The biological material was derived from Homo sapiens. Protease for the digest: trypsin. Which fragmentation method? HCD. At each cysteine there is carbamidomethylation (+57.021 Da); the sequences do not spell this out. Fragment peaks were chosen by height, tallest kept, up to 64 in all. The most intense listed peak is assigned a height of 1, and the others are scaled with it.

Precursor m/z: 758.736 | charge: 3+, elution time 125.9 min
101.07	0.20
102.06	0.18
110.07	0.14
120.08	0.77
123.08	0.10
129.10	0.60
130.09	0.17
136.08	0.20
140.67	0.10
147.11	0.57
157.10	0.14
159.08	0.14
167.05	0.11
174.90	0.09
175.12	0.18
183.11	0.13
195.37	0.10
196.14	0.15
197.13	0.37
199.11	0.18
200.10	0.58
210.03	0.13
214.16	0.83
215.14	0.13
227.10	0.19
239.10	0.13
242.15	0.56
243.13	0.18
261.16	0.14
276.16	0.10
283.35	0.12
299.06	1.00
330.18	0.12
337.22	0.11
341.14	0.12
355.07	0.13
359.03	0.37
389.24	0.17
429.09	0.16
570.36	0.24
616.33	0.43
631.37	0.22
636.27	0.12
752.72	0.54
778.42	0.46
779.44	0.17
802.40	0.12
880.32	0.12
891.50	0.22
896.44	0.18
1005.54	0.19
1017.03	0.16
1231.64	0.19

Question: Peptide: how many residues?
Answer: Peptide length = 19 residues.

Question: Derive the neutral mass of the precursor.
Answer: In daltons, 2273.186, from (m/z − 1.00728) × 3.

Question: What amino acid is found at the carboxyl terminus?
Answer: Lysine, written K.

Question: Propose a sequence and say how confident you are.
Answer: QLLQSKEESPENLFLELEK
Posterior probability: 0.99

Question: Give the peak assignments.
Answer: 147.11 (y1), 276.16 (y2), 389.24 (y3), 631.37 (y5), 778.42 (y6), 1005.54 (y8), 1231.64 (y10), 616.33 (y10^2+), 896.44 (y15^2+), 1017.03 (y17^2+), 242.15 (b2), 129.10 (y1-18), 130.09 (y1-17), 337.22 (b3-18), 101.07 (a1), 214.16 (a2), 752.72 (parent-18^3+), 199.11 (int. PE-28), 215.14 (int. LE-28), 227.10 (int. PE), 243.13 (int. LE), 261.16 (int. LF), 341.14 (int. PEN), 102.06 (Imm-E), 120.08 (Imm-F)

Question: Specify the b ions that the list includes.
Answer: b2.